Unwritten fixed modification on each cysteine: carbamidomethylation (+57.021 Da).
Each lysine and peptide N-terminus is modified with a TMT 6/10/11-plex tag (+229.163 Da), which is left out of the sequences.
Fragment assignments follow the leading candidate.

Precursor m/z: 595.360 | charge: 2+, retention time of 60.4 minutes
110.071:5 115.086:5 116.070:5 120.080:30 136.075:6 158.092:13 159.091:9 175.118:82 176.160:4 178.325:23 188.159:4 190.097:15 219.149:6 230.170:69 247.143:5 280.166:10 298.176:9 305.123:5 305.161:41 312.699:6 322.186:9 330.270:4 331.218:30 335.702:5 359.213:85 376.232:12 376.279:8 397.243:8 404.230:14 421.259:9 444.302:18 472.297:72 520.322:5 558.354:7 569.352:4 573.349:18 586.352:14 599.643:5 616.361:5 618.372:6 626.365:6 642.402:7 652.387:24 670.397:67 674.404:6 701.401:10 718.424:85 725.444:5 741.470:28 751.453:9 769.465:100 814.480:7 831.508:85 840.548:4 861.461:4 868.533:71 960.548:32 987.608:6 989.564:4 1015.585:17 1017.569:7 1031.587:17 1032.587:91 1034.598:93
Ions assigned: 175.118: y1 | 322.186: y2 | 421.259: y3 | 520.322: y4 | 718.424: y6 | 831.508: y7 | 359.213: b1 | 472.297: b2 | 569.352: b3 | 670.397: b4 | 769.465: b5 | 868.533: b6 | 158.092: y1-NH3 | 305.161: y2-NH3 | 404.230: y3-NH3 | 701.401: y6-NH3 | 814.480: y7-NH3 | 652.387: b4-H2O | 751.453: b5-H2O | 331.218: a1 | 444.302: a2 | 642.402: a4 | 741.470: a5 | 586.352: prec-H2O^2 | 219.149: int VF-CO | 247.143: int VF | 280.166: int PTV-H2O | 298.176: int PTV | 397.243: int PTVV | 120.080: immonium F | 230.170: cleaved tag
Potential peptides:
1. ELPTVVFR	confident, 99%
Calculated monoisotopic mass: 1188.7069 Da | Intensity explained: 70% | Bonds covered: 7 of 7 | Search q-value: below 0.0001 | Protein's organism: Homo sapiens | Precursor neutral mass: 1188.705 Da

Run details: Source species: Homo sapiens. Sample details: material: cultured cells. The protein sample was treated with trypsin for digestion. Spectra were recorded on Orbitrap Fusion Lumos using HCD fragmentation.